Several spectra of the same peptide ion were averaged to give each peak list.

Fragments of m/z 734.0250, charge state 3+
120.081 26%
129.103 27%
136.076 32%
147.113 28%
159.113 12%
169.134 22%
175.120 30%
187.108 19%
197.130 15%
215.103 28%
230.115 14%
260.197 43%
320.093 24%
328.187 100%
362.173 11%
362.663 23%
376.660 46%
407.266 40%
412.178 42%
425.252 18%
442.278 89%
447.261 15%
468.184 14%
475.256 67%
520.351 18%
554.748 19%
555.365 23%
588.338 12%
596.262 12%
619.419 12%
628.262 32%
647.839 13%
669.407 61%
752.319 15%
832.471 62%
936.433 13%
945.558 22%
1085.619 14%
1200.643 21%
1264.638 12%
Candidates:
#1 NSHEFHAIN(deam)GM(ox)IYNLPGLR, very high, 99%
Chemical formula: C97H146N28O29S
Theoretical neutral mass: 2199.0531 Da
Bonds covered: 11 of 18
Annotation: F immonium (120.08) | Y immonium (136.08) | y1+ (175.12) | int N(deam)GM(ox) (320.09) | b6++ (376.66) | b7++ (412.18) | y4-NH3+ (425.25) | y4+ (442.28) | b4+ (468.18) | b10++ (554.75) | y5+ (555.37) | b11++ (628.26) | y6+ (669.41) | b6+ (752.32) | y7+ (832.47) | b8+ (936.43) | y8+ (945.56) | y10-CH4SO+ (1085.62) | y11-CH4SO+ (1200.64) | y11+ (1264.64)

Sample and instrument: Organism of origin: Escherichia coli. The technique used to fragment the peptides was HCD.